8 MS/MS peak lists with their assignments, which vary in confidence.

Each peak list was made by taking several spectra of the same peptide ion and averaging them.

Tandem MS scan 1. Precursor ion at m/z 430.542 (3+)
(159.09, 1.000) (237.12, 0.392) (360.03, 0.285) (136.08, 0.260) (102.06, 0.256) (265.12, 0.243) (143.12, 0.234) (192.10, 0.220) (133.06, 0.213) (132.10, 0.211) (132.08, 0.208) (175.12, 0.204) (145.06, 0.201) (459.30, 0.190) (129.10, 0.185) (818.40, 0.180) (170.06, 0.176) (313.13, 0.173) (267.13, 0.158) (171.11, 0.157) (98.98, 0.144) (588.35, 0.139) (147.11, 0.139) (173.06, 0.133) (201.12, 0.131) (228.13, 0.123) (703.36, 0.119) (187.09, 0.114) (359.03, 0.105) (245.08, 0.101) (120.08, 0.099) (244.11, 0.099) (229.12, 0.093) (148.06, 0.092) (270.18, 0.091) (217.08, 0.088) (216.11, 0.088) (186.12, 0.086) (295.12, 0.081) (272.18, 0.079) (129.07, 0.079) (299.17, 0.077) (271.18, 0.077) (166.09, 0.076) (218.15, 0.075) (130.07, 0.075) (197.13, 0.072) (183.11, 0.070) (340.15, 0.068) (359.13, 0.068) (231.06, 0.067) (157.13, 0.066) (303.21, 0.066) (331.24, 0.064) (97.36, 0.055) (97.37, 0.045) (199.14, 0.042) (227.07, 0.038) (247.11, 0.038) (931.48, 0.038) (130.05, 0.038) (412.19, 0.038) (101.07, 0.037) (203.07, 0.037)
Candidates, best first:
1) N[+0.9840]GWLDDEGVKR (confidence 99%)
Theoretical neutral mass: 1288.6048 Da; Intensity explained: 30%; Backbone bonds with an ion: 8 of 10
Peak annotations:
(159.09, 1.000) [immonium W] (237.12, 0.392) [none] (360.03, 0.285) [none] (136.08, 0.260) [none] (102.06, 0.256) [immonium E] (265.12, 0.243) [none] (143.12, 0.234) [none] (192.10, 0.220) [none] (133.06, 0.213) [none] (132.10, 0.211) [none] (132.08, 0.208) [none] (175.12, 0.204) [y1] (145.06, 0.201) [a2] (459.30, 0.190) [y4] (129.10, 0.185) [none] (818.40, 0.180) [y7] (170.06, 0.176) [none] (313.13, 0.173) [none] (267.13, 0.158) [none] (171.11, 0.157) [none] (98.98, 0.144) [none] (588.35, 0.139) [y5] (147.11, 0.139) [none] (173.06, 0.133) [b2] (201.12, 0.131) [none] (228.13, 0.123) [none] (703.36, 0.119) [y6] (187.09, 0.114) [none] (359.03, 0.105) [none] (245.08, 0.101) [none] (120.08, 0.099) [none] (244.11, 0.099) [none] (229.12, 0.093) [none] (148.06, 0.092) [none] (270.18, 0.091) [none] (217.08, 0.088) [none] (216.11, 0.088) [none] (186.12, 0.086) [none] (295.12, 0.081) [none] (272.18, 0.079) [none] (129.07, 0.079) [none] (299.17, 0.077) [none] (271.18, 0.077) [none] (166.09, 0.076) [none] (218.15, 0.075) [none] (130.07, 0.075) [none] (197.13, 0.072) [none] (183.11, 0.070) [none] (340.15, 0.068) [none] (359.13, 0.068) [b3] (231.06, 0.067) [none] (157.13, 0.066) [none] (303.21, 0.066) [y2] (331.24, 0.064) [none] (97.36, 0.055) [none] (97.37, 0.045) [none] (199.14, 0.042) [none] (227.07, 0.038) [none] (247.11, 0.038) [none] (931.48, 0.038) [y8] (130.05, 0.038) [none] (412.19, 0.038) [none] (101.07, 0.037) [none] (203.07, 0.037) [none]

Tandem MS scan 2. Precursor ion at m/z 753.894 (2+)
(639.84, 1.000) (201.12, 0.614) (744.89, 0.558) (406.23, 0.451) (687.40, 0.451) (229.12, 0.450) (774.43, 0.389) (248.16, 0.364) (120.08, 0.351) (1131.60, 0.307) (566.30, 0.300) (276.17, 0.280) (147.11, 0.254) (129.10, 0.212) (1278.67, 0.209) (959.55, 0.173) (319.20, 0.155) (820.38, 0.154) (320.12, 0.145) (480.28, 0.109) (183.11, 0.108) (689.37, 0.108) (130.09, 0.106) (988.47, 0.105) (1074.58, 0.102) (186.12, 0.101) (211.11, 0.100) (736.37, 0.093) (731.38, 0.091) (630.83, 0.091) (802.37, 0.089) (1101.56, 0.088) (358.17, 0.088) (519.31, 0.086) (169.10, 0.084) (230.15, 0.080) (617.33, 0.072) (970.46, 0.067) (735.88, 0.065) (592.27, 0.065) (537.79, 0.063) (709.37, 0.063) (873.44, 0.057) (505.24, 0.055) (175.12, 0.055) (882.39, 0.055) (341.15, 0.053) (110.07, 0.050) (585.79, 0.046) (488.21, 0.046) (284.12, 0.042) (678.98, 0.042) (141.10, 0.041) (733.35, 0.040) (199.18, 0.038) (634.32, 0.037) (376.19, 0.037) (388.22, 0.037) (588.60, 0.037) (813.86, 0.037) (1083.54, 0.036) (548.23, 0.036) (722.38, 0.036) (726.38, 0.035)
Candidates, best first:
1) N[+0.9840]LGYGVQLTPGSATK (confidence 90%)
Theoretical neutral mass: 1505.7726 Da; Intensity explained: 54%; Backbone bonds with an ion: 6 of 14
Peak annotations:
(639.84, 1.000) [y13++] (201.12, 0.614) [a2] (744.89, 0.558) [prec-H2O++] (406.23, 0.451) [y4] (687.40, 0.451) [none] (229.12, 0.450) [b2] (774.43, 0.389) [y8] (248.16, 0.364) [y2] (120.08, 0.351) [none] (1131.60, 0.307) [none] (566.30, 0.300) [none] (276.17, 0.280) [none] (147.11, 0.254) [y1] (129.10, 0.212) [y1-H2O] (1278.67, 0.209) [y13] (959.55, 0.173) [none] (319.20, 0.155) [y3] (820.38, 0.154) [none] (320.12, 0.145) [none] (480.28, 0.109) [none] (183.11, 0.108) [none] (689.37, 0.108) [none] (130.09, 0.106) [y1-NH3] (988.47, 0.105) [none] (1074.58, 0.102) [none] (186.12, 0.101) [none] (211.11, 0.100) [b2-H2O] (736.37, 0.093) [none] (731.38, 0.091) [none] (630.83, 0.091) [y13-H2O++] (802.37, 0.089) [none] (1101.56, 0.088) [b11] (358.17, 0.088) [none] (519.31, 0.086) [none] (169.10, 0.084) [none] (230.15, 0.080) [y2-H2O] (617.33, 0.072) [none] (970.46, 0.067) [none] (735.88, 0.065) [none] (592.27, 0.065) [none] (537.79, 0.063) [none] (709.37, 0.063) [none] (873.44, 0.057) [none] (505.24, 0.055) [none] (175.12, 0.055) [none] (882.39, 0.055) [none] (341.15, 0.053) [none] (110.07, 0.050) [none] (585.79, 0.046) [none] (488.21, 0.046) [b5-H2O] (284.12, 0.042) [none] (678.98, 0.042) [none] (141.10, 0.041) [none] (733.35, 0.040) [b7] (199.18, 0.038) [none] (634.32, 0.037) [none] (376.19, 0.037) [none] (388.22, 0.037) [y4-H2O] (588.60, 0.037) [none] (813.86, 0.037) [none] (1083.54, 0.036) [b11-H2O] (548.23, 0.036) [none] (722.38, 0.036) [none] (726.38, 0.035) [none]

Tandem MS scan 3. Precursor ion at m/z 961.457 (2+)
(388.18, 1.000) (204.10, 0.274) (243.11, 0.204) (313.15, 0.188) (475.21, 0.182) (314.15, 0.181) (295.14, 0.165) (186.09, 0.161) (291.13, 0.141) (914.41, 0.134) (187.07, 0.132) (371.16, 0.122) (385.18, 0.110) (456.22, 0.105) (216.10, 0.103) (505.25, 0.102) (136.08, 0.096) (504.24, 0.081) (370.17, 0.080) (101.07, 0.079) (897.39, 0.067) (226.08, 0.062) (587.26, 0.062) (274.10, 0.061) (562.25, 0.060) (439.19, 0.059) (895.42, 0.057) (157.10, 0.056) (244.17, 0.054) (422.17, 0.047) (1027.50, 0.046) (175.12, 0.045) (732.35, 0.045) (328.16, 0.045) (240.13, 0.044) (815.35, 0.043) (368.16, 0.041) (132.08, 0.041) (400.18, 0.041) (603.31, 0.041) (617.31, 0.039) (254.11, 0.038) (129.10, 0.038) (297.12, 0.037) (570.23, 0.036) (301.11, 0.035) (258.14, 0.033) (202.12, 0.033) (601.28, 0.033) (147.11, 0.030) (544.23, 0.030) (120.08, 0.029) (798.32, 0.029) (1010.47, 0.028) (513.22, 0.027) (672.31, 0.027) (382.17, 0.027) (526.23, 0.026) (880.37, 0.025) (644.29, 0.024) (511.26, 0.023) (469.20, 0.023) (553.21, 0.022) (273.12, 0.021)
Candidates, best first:
1) NQAAAMGGNVIYGISSPSQG (confidence 99%)
Theoretical neutral mass: 1920.9000 Da; Intensity explained: 82%; Backbone bonds with an ion: 14 of 19
Peak annotations:
(388.18, 1.000) [y4] (204.10, 0.274) [y2] (243.11, 0.204) [b2] (313.15, 0.188) [int. PSQ] (475.21, 0.182) [y5] (314.15, 0.181) [b3] (295.14, 0.165) [int. PSQ-H2O] (186.09, 0.161) [y2-H2O] (291.13, 0.141) [y3] (914.41, 0.134) [b10] (187.07, 0.132) [y2-NH3] (371.16, 0.122) [y4-NH3] (385.18, 0.110) [b4] (456.22, 0.105) [b5] (216.10, 0.103) [int. SQ] (505.25, 0.102) [none] (136.08, 0.096) [immonium Y] (504.24, 0.081) [none] (370.17, 0.080) [y4-H2O] (101.07, 0.079) [immonium Q] (897.39, 0.067) [b10-NH3] (226.08, 0.062) [b2-NH3] (587.26, 0.062) [b6] (274.10, 0.061) [y3-NH3] (562.25, 0.060) [y6] (439.19, 0.059) [b5-NH3] (895.42, 0.057) [y9] (157.10, 0.056) [none] (244.17, 0.054) [none] (422.17, 0.047) [none] (1027.50, 0.046) [b11] (175.12, 0.045) [none] (732.35, 0.045) [y8] (328.16, 0.045) [int. GGNV] (240.13, 0.044) [int. GIS-H2O] (815.35, 0.043) [b9] (368.16, 0.041) [b4-NH3] (132.08, 0.041) [none] (400.18, 0.041) [int. SPSQ] (603.31, 0.041) [none] (617.31, 0.039) [none] (254.11, 0.038) [none] (129.10, 0.038) [none] (297.12, 0.037) [b3-NH3] (570.23, 0.036) [b6-NH3] (301.11, 0.035) [none] (258.14, 0.033) [int. GIS] (202.12, 0.033) [none] (601.28, 0.033) [none] (147.11, 0.030) [none] (544.23, 0.030) [y6-H2O] (120.08, 0.029) [none] (798.32, 0.029) [b9-NH3] (1010.47, 0.028) [b11-NH3] (513.22, 0.027) [none] (672.31, 0.027) [none] (382.17, 0.027) [none] (526.23, 0.026) [none] (880.37, 0.025) [none] (644.29, 0.024) [none] (511.26, 0.023) [none] (469.20, 0.023) [none] (553.21, 0.022) [none] (273.12, 0.021) [y3-H2O]

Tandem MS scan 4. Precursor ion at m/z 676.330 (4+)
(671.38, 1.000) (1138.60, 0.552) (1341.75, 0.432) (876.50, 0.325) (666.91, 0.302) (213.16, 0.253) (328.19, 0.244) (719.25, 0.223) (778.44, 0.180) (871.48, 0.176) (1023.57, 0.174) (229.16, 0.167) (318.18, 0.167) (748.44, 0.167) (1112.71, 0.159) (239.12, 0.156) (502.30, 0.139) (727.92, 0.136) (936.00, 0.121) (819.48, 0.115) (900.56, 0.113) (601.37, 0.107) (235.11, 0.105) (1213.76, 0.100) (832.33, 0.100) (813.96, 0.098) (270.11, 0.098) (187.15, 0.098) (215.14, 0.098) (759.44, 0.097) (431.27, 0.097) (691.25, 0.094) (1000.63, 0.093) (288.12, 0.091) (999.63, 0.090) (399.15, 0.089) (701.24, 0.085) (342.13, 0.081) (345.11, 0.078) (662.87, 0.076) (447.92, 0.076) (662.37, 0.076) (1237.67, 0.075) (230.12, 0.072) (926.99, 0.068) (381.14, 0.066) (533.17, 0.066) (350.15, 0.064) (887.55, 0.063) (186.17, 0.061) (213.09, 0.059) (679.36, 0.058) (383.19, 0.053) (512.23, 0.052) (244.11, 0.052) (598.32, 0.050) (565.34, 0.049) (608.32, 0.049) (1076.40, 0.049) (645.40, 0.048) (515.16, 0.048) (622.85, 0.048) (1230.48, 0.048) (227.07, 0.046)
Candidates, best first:
1) N[+0.9840]GGDMGWLEDATIPDELKNAGLKEK (confidence 99%)
Theoretical neutral mass: 2701.2905 Da; Intensity explained: 49%; Backbone bonds with an ion: 14 of 24
Peak annotations:
(671.38, 1.000) [y12++] (1138.60, 0.552) [none] (1341.75, 0.432) [y12] (876.50, 0.325) [none] (666.91, 0.302) [none] (213.16, 0.253) [none] (328.19, 0.244) [none] (719.25, 0.223) [b7] (778.44, 0.180) [y14++] (871.48, 0.176) [y16++] (1023.57, 0.174) [none] (229.16, 0.167) [none] (318.18, 0.167) [none] (748.44, 0.167) [none] (1112.71, 0.159) [none] (239.12, 0.156) [none] (502.30, 0.139) [none] (727.92, 0.136) [y13++] (936.00, 0.121) [y17++] (819.48, 0.115) [none] (900.56, 0.113) [none] (601.37, 0.107) [none] (235.11, 0.105) [none] (1213.76, 0.100) [none] (832.33, 0.100) [b8] (813.96, 0.098) [y15++] (270.11, 0.098) [int. DAT-H2O] (187.15, 0.098) [int. TI-CO] (215.14, 0.098) [int. TI] (759.44, 0.097) [y7] (431.27, 0.097) [none] (691.25, 0.094) [a7] (1000.63, 0.093) [y9] (288.12, 0.091) [int. DAT] (999.63, 0.090) [none] (399.15, 0.089) [none] (701.24, 0.085) [b7-H2O] (342.13, 0.081) [int. PDE] (345.11, 0.078) [b4] (662.87, 0.076) [y12-NH3++] (447.92, 0.076) [y12+++] (662.37, 0.076) [y12-H2O++] (1237.67, 0.075) [none] (230.12, 0.072) [none] (926.99, 0.068) [y17-H2O++] (381.14, 0.066) [none] (533.17, 0.066) [b6] (350.15, 0.064) [none] (887.55, 0.063) [none] (186.17, 0.061) [none] (213.09, 0.059) [int. PD] (679.36, 0.058) [none] (383.19, 0.053) [none] (512.23, 0.052) [none] (244.11, 0.052) [int. GW] (598.32, 0.050) [none] (565.34, 0.049) [y10++] (608.32, 0.049) [none] (1076.40, 0.049) [b10] (645.40, 0.048) [y6] (515.16, 0.048) [b6-H2O] (622.85, 0.048) [y11++] (1230.48, 0.048) [b12-H2O] (227.07, 0.046) [none]

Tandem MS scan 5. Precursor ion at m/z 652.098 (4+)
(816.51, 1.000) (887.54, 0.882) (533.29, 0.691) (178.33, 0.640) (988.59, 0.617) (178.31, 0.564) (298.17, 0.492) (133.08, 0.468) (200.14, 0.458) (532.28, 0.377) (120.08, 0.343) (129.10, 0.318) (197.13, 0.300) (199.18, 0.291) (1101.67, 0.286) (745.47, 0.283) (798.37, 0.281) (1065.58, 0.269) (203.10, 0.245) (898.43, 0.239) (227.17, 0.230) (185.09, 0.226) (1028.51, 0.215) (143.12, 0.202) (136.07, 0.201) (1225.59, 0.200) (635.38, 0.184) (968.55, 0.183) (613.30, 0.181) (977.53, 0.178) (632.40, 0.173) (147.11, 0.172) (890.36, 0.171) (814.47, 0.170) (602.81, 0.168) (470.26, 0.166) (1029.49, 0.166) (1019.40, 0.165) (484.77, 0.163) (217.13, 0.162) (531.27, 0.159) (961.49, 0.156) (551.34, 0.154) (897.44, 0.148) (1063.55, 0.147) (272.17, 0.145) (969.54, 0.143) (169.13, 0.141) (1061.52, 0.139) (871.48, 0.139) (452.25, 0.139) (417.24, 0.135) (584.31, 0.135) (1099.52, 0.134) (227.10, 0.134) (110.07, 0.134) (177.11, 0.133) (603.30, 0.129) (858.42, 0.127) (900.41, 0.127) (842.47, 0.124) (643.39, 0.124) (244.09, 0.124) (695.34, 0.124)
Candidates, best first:
1) NLGIELTDDQLNITPPPN[+0.9840]VN[+0.9840]GLKK (confidence 60%)
Peak annotations:
(816.51, 1.000) [none] (887.54, 0.882) [none] (533.29, 0.691) [y10++] (178.33, 0.640) [none] (988.59, 0.617) [none] (178.31, 0.564) [none] (298.17, 0.492) [none] (133.08, 0.468) [none] (200.14, 0.458) [a2] (532.28, 0.377) [none] (120.08, 0.343) [none] (129.10, 0.318) [y1-H2O] (197.13, 0.300) [none] (199.18, 0.291) [none] (1101.67, 0.286) [none] (745.47, 0.283) [none] (798.37, 0.281) [none] (1065.58, 0.269) [y10] (203.10, 0.245) [none] (898.43, 0.239) [none] (227.17, 0.230) [none] (185.09, 0.226) [none] (1028.51, 0.215) [none] (143.12, 0.202) [none] (136.07, 0.201) [none] (1225.59, 0.200) [none] (635.38, 0.184) [none] (968.55, 0.183) [y9] (613.30, 0.181) [none] (977.53, 0.178) [none] (632.40, 0.173) [none] (147.11, 0.172) [y1] (890.36, 0.171) [none] (814.47, 0.170) [none] (602.81, 0.168) [none] (470.26, 0.166) [none] (1029.49, 0.166) [none] (1019.40, 0.165) [none] (484.77, 0.163) [y9++] (217.13, 0.162) [none] (531.27, 0.159) [none] (961.49, 0.156) [none] (551.34, 0.154) [none] (897.44, 0.148) [none] (1063.55, 0.147) [none] (272.17, 0.145) [none] (969.54, 0.143) [y9 iso1] (169.13, 0.141) [none] (1061.52, 0.139) [none] (871.48, 0.139) [y8] (452.25, 0.139) [none] (417.24, 0.135) [none] (584.31, 0.135) [none] (1099.52, 0.134) [b10] (227.10, 0.134) [none] (110.07, 0.134) [none] (177.11, 0.133) [none] (603.30, 0.129) [none] (858.42, 0.127) [none] (900.41, 0.127) [none] (842.47, 0.124) [none] (643.39, 0.124) [none] (244.09, 0.124) [none] (695.34, 0.124) [none]

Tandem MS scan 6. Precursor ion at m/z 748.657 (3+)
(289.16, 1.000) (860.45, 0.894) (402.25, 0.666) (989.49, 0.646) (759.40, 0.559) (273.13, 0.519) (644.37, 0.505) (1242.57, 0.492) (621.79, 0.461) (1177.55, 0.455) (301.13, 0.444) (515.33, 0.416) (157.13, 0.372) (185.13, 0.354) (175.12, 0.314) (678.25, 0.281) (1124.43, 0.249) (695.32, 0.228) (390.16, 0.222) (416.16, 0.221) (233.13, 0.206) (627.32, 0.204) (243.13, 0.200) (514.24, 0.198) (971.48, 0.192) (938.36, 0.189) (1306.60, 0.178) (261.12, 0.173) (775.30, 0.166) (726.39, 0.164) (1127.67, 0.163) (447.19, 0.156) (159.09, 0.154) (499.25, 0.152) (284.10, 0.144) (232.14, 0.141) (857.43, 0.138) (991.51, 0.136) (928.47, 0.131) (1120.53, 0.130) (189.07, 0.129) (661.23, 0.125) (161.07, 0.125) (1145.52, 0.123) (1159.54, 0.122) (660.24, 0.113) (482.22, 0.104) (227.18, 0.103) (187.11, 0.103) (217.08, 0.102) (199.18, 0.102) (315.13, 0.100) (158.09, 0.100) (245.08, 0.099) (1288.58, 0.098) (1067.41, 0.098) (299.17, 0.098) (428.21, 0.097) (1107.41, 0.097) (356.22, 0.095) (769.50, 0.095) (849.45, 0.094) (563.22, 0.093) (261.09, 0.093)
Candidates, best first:
1) NWDFDPYEGMETDELIGGR (confidence 99%)
Theoretical neutral mass: 2242.9477 Da; Intensity explained: 74%; Backbone bonds with an ion: 17 of 18
Peak annotations:
(289.16, 1.000) [y3] (860.45, 0.894) [y8] (402.25, 0.666) [y4] (989.49, 0.646) [y9] (759.40, 0.559) [y7] (273.13, 0.519) [a2] (644.37, 0.505) [y6] (1242.57, 0.492) [none] (621.79, 0.461) [none] (1177.55, 0.455) [y11] (301.13, 0.444) [b2] (515.33, 0.416) [y5] (157.13, 0.372) [none] (185.13, 0.354) [none] (175.12, 0.314) [y1] (678.25, 0.281) [b5] (1124.43, 0.249) [b9] (695.32, 0.228) [none] (390.16, 0.222) [int. PYE] (416.16, 0.221) [b3] (233.13, 0.206) [int. PY-CO] (627.32, 0.204) [none] (243.13, 0.200) [int. EL] (514.24, 0.198) [none] (971.48, 0.192) [y9-H2O] (938.36, 0.189) [b7] (1306.60, 0.178) [y12] (261.12, 0.173) [int. PY] (775.30, 0.166) [b6] (726.39, 0.164) [none] (1127.67, 0.163) [none] (447.19, 0.156) [int. PYEG] (159.09, 0.154) [immonium W] (499.25, 0.152) [none] (284.10, 0.144) [b2-NH3] (232.14, 0.141) [y2] (857.43, 0.138) [none] (991.51, 0.136) [none] (928.47, 0.131) [none] (1120.53, 0.130) [y10] (189.07, 0.129) [int. GM] (661.23, 0.125) [b5-NH3] (161.07, 0.125) [int. GM-CO] (1145.52, 0.123) [none] (1159.54, 0.122) [y11-H2O] (660.24, 0.113) [b5-H2O] (482.22, 0.104) [none] (227.18, 0.103) [int. LI] (187.11, 0.103) [none] (217.08, 0.102) [int. TD] (199.18, 0.102) [int. LI-CO] (315.13, 0.100) [none] (158.09, 0.100) [y1-NH3] (245.08, 0.099) [int. DE] (1288.58, 0.098) [y12-H2O] (1067.41, 0.098) [b8] (299.17, 0.098) [none] (428.21, 0.097) [none] (1107.41, 0.097) [b9-NH3] (356.22, 0.095) [int. ELI] (769.50, 0.095) [none] (849.45, 0.094) [none] (563.22, 0.093) [b4] (261.09, 0.093) [int. ME]

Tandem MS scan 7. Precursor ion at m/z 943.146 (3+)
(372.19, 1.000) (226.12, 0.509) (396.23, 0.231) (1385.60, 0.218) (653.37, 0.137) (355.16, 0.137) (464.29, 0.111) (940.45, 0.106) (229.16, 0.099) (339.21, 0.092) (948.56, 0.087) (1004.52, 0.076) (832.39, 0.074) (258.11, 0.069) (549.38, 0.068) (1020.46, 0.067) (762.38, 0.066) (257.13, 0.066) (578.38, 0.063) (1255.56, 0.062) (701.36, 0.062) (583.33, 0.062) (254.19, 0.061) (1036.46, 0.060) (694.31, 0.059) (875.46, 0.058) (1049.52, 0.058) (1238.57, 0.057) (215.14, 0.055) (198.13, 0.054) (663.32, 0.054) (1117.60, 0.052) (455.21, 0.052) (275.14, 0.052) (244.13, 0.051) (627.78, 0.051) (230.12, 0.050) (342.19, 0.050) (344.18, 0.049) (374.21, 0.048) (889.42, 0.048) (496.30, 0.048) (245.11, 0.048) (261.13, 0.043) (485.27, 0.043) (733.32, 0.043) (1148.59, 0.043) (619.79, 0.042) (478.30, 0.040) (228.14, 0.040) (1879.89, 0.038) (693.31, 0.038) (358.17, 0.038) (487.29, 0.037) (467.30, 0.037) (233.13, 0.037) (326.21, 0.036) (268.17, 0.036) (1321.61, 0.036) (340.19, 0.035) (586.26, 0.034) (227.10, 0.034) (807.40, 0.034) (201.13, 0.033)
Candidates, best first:
1) MPLEDFVGMFAM[+15.9949]PALNVPVVPAIPQQ (confidence 95%)
2) MPLEDFVGM[+15.9949]FAMPALNVPVVPAIPQQ (confidence 5%)
Localization is not certain.
Theoretical neutral mass: 2826.4159 Da; Intensity explained: 65%; Backbone bonds with an ion: 13 of 25
Peak annotations (top candidate):
(372.19, 1.000) [y3] (226.12, 0.509) [int. PQ] (396.23, 0.231) [int. PALN] (1385.60, 0.218) [b12] (653.37, 0.137) [y6] (355.16, 0.137) [y3-NH3] (464.29, 0.111) [int. PVVPA] (940.45, 0.106) [none] (229.16, 0.099) [none] (339.21, 0.092) [int. IPQ] (948.56, 0.087) [y9] (1004.52, 0.076) [none] (832.39, 0.074) [b7] (258.11, 0.069) [y2-NH3] (549.38, 0.068) [none] (1020.46, 0.067) [b9] (762.38, 0.066) [none] (257.13, 0.066) [y2-H2O] (578.38, 0.063) [none] (1255.56, 0.062) [none] (701.36, 0.062) [int. PLEDFV] (583.33, 0.062) [none] (254.19, 0.061) [none] (1036.46, 0.060) [none] (694.31, 0.059) [none] (875.46, 0.058) [none] (1049.52, 0.058) [none] (1238.57, 0.057) [b11] (215.14, 0.055) [none] (198.13, 0.054) [int. PQ-CO] (663.32, 0.054) [none] (1117.60, 0.052) [none] (455.21, 0.052) [int. PLED] (275.14, 0.052) [y2] (244.13, 0.051) [none] (627.78, 0.051) [none] (230.12, 0.050) [none] (342.19, 0.050) [b3] (344.18, 0.049) [none] (374.21, 0.048) [none] (889.42, 0.048) [b8] (496.30, 0.048) [none] (245.11, 0.048) [none] (261.13, 0.043) [none] (485.27, 0.043) [y4] (733.32, 0.043) [b6] (1148.59, 0.043) [none] (619.79, 0.042) [none] (478.30, 0.040) [none] (228.14, 0.040) [int. LN] (1879.89, 0.038) [b17] (693.31, 0.038) [none] (358.17, 0.038) [none] (487.29, 0.037) [none] (467.30, 0.037) [none] (233.13, 0.037) [none] (326.21, 0.036) [none] (268.17, 0.036) [int. VPA] (1321.61, 0.036) [b12-CH4SO] (340.19, 0.035) [int. PLE] (586.26, 0.034) [b5] (227.10, 0.034) [none] (807.40, 0.034) [none] (201.13, 0.033) [none]

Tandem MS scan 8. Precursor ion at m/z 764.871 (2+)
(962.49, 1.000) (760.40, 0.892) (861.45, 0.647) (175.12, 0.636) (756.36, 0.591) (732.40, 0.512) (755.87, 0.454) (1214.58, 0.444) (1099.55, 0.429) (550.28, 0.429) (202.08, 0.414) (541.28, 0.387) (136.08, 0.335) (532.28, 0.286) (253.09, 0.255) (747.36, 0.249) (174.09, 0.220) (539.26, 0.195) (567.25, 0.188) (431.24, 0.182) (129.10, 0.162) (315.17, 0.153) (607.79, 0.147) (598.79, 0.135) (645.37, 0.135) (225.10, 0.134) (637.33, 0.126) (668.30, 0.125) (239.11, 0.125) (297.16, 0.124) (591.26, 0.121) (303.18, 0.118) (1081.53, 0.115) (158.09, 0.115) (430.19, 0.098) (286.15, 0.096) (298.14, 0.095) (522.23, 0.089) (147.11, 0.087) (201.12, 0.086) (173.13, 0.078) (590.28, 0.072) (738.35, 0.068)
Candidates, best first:
1) NSLDHTESLTQQR (confidence 99%)
Theoretical neutral mass: 1527.7277 Da; Intensity explained: 81%; Backbone bonds with an ion: 11 of 12
Peak annotations:
(962.49, 1.000) [y8] (760.40, 0.892) [none] (861.45, 0.647) [y7] (175.12, 0.636) [y1] (756.36, 0.591) [prec-NH3++] (732.40, 0.512) [y6] (755.87, 0.454) [prec-H2O++] (1214.58, 0.444) [y10] (1099.55, 0.429) [y9] (550.28, 0.429) [y9++] (202.08, 0.414) [b2] (541.28, 0.387) [y9-H2O++] (136.08, 0.335) [none] (532.28, 0.286) [y4] (253.09, 0.255) [int. DH] (747.36, 0.249) [none] (174.09, 0.220) [a2] (539.26, 0.195) [a5] (567.25, 0.188) [b5] (431.24, 0.182) [y3] (129.10, 0.162) [none] (315.17, 0.153) [b3] (607.79, 0.147) [y10++] (598.79, 0.135) [y10-H2O++] (645.37, 0.135) [y5] (225.10, 0.134) [int. DH-CO] (637.33, 0.126) [none] (668.30, 0.125) [b6] (239.11, 0.125) [int. HT] (297.16, 0.124) [b3-H2O] (591.26, 0.121) [none] (303.18, 0.118) [y2] (1081.53, 0.115) [y9-H2O] (158.09, 0.115) [y1-NH3] (430.19, 0.098) [b4] (286.15, 0.096) [y2-NH3] (298.14, 0.095) [b3-NH3] (522.23, 0.089) [none] (147.11, 0.087) [none] (201.12, 0.086) [int. SL] (173.13, 0.078) [int. SL-CO] (590.28, 0.072) [none] (738.35, 0.068) [none]

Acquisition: Source species: Escherichia coli. These are HCD spectra.